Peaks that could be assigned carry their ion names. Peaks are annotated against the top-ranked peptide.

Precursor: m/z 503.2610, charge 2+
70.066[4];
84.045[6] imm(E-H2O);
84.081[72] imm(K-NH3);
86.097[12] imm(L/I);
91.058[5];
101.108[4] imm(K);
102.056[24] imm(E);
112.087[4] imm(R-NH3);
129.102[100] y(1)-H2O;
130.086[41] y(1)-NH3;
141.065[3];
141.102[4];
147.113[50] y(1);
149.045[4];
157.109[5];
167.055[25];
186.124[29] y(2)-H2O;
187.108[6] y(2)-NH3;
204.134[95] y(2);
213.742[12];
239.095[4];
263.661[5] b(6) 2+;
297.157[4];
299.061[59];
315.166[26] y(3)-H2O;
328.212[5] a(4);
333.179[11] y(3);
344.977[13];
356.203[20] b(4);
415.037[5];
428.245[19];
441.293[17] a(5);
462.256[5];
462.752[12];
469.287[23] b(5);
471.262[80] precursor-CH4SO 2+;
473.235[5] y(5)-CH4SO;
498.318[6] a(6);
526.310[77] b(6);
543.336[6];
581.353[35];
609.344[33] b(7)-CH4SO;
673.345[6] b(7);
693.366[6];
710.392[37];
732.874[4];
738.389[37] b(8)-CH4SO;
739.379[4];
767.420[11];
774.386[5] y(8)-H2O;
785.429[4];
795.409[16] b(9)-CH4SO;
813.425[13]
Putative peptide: RGAALGM(+15.99)EGK
Conf.: secure, 99%
Next best: none
Bonds covered: 6 of 9 | Neutral mass: 1004.507 Da

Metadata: Sampled organism(s): Hyphomicrobium sp. MC8b. The sample: strain: MC8b; material: cells; medium: mineral minimal medium; time: exponential phase; genome: PRJEB40967. Digest: trypsin. Mass spectrometer used: Q Exactive HF.